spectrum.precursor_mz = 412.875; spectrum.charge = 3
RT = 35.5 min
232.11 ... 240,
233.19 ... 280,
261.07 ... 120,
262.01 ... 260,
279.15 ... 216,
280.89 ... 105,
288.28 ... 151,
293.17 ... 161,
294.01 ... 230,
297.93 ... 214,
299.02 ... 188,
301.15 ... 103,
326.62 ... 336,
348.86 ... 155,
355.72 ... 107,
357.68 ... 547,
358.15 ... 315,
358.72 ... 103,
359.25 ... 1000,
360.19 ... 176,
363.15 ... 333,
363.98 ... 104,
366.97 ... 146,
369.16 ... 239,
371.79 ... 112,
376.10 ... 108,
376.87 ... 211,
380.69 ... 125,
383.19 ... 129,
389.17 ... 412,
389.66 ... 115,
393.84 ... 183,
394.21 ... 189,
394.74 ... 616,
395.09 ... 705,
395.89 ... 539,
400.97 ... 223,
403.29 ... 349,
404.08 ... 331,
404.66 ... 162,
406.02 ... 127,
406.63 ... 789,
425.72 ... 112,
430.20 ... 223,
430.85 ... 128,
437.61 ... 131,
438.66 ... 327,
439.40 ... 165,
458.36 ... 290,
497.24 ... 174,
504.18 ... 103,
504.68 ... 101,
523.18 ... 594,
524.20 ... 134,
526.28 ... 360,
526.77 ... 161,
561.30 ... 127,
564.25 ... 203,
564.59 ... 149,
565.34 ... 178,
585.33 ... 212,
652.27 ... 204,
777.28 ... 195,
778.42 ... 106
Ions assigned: 359.25 (b3), 523.18 (y4), 357.68 (b6++), 326.62 (y5++), 363.15 (y3), 232.11 (y2), 585.33 (b5), 652.27 (y5), 360.19 (b3 isotope), 293.17 (b5++), 524.20 (y4 isotope), 437.61 (b7++), 383.19 (y6++), 363.98 (y3 isotope), 504.18 (y8++)
Match: TKELLEC[+57.0215]MGR
Confidence: 99%
Modified residues: carbamidomethylation on C7 | Elemental formula: C50H89N15O17S2 | Monoisotopic mass: 1235.6002 Da | Cleavages seen: 7 of 9 | Order not fixed by the main ion series: T1-K2, G9-R10

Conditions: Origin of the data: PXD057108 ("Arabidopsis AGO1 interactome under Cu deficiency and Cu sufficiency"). Derived from Arabidopsis thaliana. Seedlings grown 12 days on Cu-sufficient or Cu-deficient plates; TST-AGO1 complexes purified on Strep-Tactin XT; short SDS-PAGE, in-gel trypsin digestion, C18 desalting; nanoLC C18 60 min gradient, Orbitrap Fusion positive DDA Top50 with CID ion-trap MS/MS. The digesting enzyme was trypsin. The fragmentation method was CID, and the measurements were made on Orbitrap Fusion. The fragment scans are low resolution (about ±0.5 m/z).